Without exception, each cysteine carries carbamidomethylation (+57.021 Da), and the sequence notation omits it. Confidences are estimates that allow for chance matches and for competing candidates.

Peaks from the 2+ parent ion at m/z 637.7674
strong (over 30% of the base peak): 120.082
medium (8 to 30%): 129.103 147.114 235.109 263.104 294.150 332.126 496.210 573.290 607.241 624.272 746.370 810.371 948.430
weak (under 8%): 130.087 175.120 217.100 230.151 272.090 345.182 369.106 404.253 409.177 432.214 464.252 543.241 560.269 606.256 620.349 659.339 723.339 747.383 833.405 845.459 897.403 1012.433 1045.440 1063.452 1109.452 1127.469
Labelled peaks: 120.08: immonium F, 129.10: y_1-H2O, 130.09: y_1-NH3, 147.11: y_1, 230.15: y_2-CH4SO, 235.11: a_2, 263.10: b_2, 294.15: y_2, 345.18: y_3-CH4SO, 409.18: y_3, 432.21: y_4-CH4SO, 496.21: y_4, 560.27: y_5-CH4SO, 606.26: y_5-H2O, 607.24: y_5-NH3, 624.27: y_5, 659.34: y_6-CH4SO, 723.34: y_6, 746.37: y_7-CH4SO, 810.37: y_7, 833.41: y_8-CH4SO, 897.40: y_8, 948.43: y_9-CH4SO, 1012.43: y_9, 1109.45: y_10-H2O, 1127.47: y_10
Interpretation: FS[Formyl]DSSVQSDM[Oxidation]K
Probability correct: 0.75
Could also be: FSDS[Formyl]SVQSDM[Oxidation]K [0.10]
Localization is not certain.

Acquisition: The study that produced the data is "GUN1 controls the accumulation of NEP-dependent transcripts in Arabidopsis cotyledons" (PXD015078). Species sampled: Arabidopsis thaliana. Conditions of this sample: strain: Col-0; genotype: wild type; material: seedlings (cotyledons); treatment: lincomycin; time: 6 days after sowing; extract: soluble protein fraction. Proteins were digested with trypsin. Instrument = Q Exactive.